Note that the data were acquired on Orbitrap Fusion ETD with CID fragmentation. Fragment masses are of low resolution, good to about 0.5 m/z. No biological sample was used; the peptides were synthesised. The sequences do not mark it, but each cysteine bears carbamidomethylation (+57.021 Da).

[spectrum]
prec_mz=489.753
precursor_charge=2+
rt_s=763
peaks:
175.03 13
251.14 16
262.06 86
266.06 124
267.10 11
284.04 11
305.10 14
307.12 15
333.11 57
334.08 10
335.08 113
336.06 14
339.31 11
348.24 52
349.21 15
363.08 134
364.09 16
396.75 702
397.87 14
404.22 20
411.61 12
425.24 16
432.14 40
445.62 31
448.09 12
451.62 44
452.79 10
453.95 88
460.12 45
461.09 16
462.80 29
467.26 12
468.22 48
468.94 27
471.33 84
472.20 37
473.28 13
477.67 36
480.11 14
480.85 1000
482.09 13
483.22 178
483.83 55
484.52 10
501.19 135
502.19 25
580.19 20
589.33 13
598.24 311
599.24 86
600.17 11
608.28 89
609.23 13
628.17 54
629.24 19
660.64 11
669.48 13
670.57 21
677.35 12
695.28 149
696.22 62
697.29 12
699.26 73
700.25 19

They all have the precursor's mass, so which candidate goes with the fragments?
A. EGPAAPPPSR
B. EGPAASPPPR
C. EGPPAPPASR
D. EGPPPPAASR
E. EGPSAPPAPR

(D)

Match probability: 99%
Ion assignments:
m/z 262.06: y2 +SR
m/z 333.11: y3 +A
m/z 404.22: y4 +A
m/z 501.19: y5 +P
m/z 598.24: y6 +P
m/z 695.28: y7 +P
m/z 348.24: y7++
m/z 396.75: y8++ +P
m/z 483.22: y5-H2O
m/z 580.19: y6-H2O
m/z 266.06: b3-H2O
m/z 363.08: b4-H2O
m/z 460.12: b5-H2O
m/z 628.17: b7-H2O
m/z 699.26: b8-H2O
m/z 480.85: p-H2O++
m/z 364.09: b4-H2O M+1
m/z 461.09: b5-H2O M+1
m/z 502.19: y5 M+1
m/z 599.24: y6 M+1
m/z 629.24: b7-H2O M+1
m/z 696.22: y7 M+1
m/z 700.25: b8-H2O M+1